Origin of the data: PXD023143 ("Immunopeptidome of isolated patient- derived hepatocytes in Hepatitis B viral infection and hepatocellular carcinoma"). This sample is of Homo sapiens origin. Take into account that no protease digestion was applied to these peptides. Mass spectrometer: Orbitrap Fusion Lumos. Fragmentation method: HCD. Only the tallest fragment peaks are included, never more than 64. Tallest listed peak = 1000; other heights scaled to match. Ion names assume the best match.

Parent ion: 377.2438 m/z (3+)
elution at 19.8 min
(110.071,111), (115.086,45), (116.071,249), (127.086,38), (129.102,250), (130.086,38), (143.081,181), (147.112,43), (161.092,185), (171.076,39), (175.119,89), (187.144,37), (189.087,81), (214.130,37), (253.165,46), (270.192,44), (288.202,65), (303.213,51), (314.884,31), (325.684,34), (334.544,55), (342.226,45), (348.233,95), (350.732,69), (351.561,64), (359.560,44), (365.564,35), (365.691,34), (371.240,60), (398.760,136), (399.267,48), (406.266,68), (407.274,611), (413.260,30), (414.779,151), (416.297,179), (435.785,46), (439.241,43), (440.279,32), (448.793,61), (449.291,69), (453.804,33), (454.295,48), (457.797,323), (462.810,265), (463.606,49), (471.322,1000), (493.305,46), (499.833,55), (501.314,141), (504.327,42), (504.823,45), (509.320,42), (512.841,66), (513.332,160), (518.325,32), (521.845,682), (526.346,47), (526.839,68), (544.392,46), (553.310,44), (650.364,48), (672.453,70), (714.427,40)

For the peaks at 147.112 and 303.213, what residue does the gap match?
Peak-to-peak difference 156.101; matches arginine (R), residue mass 156.101.

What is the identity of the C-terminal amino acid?
Lysine, K.

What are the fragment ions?
- y1, 147.112
- y2, 303.213
- y3, 416.297
- y4, 544.392
- y5, 672.453
- y6++, 414.779
- y7++, 471.322
- y8++, 521.845
- y8+++, 348.233
- b2, 189.087
- b6, 714.427
- y1-H2O, 129.102
- y1-NH3, 130.086
- y3-NH3, 399.267
- y6-NH3++, 406.266
- y7-NH3++, 462.810
- y8-H2O++, 512.841
- y8-NH3++, 513.332
- b2-H2O, 171.076
- a2, 161.092
- p-H2O+++, 371.240
- int(LR), 270.192
- int(RQK), 413.260
- int(LRQK), 526.346

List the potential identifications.
1. STLRQKIRK (confidence 99%)